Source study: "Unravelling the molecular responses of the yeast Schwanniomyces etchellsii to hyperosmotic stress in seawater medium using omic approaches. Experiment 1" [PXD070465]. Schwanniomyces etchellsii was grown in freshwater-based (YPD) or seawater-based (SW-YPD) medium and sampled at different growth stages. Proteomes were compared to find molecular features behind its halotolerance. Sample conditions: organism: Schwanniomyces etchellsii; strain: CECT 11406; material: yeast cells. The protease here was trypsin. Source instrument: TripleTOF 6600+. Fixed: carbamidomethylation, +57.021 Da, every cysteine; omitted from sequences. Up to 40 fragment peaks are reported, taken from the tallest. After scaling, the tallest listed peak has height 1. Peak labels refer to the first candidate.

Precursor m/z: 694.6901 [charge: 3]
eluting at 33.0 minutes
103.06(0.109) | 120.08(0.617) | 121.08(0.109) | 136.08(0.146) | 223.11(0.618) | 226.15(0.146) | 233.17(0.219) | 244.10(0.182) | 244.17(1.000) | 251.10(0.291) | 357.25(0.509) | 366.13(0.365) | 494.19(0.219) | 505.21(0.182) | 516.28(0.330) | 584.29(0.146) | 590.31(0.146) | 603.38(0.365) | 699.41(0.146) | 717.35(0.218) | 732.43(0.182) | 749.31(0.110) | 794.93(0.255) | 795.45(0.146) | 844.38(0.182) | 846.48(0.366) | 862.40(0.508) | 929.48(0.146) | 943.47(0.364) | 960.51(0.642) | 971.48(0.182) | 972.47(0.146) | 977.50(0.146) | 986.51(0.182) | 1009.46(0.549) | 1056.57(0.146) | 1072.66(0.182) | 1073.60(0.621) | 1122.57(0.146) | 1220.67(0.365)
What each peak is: 244.17 [y_2 +PK]; 357.25 [y_3 +L]; 603.38 [y_5 +FV]; 732.43 [y_6 +E]; 846.48 [y_7 +N]; 960.51 [y_8 +N]; 1073.60 [y_9 +I]; 1220.67 [y_10 +F]; 794.93 [y_14(2+)]; 251.10 [b_2 +SY]; 366.13 [b_3 +D]; 494.19 [b_4 +Q]; 749.31 [b_7 +PTG]; 862.40 [b_8 +L]; 1009.46 [b_9 +F]; 226.15 [y_2-H2O]; 943.47 [y_8-NH3]; 1056.57 [y_9-NH3]; 844.38 [b_8-H2O]; 223.11 [a_2]; 516.28 [internal PTGLF]; 120.08 [imm(F)]; 136.08 [imm(Y)]
First choice: SYDQPTGLFINNEFVLPK, probability 0.99
PTMs: none | Bond coverage: 12 of 17 | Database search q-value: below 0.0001 | Neutral mass: 2081.048 Da | Order not shown by the fragments: S1-Y2, P5-G7, F14-V15, P17-K18